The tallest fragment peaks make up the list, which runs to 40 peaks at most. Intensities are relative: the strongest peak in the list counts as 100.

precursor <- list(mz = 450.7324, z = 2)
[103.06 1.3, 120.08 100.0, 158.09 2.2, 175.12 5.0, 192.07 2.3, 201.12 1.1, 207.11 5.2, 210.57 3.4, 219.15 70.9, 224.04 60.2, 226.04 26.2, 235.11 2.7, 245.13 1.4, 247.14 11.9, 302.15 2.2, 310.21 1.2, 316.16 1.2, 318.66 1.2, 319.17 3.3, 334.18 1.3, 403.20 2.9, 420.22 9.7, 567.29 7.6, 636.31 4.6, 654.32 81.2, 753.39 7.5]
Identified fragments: Imm-F (120.08), y(6) (654.32), a(2) (219.15), b(2) (247.14), y(4) (420.22), y(5) (567.29), y(7) (753.39), internal SF-CO (207.11), y(1) (175.12), y(6)-H2O (636.31), y(3) (319.17), y(4)-NH3 (403.20), internal SF (235.11), y(3)-NH3 (302.15), y(1)-NH3 (158.09), y(2)-NH3 (245.13), b(3) (334.18), b(3)-H2O (316.16), y(6)-H2O(2+) (318.66)
Leading candidate: FVSFTGSR
Conf.: 0.99
Modified residues: none | Molecular formula: C41H61N11O12 | Calculated monoisotopic mass: 899.4501 Da | Precursor error: +0.1 ppm | Matched intensity: 77% | Bond coverage: 6 of 7 | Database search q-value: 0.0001 | Precursor neutral mass: 899.450 Da | Stretches of unproven order: G6-S7

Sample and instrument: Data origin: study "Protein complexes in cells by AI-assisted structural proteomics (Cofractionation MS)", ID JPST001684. Organism: Bacillus subtilis subsp. subtilis str. 168. Recorded for this sample: strain: 168. Peptides were generated by digestion with trypsin. Mass spectrometer: Q Exactive.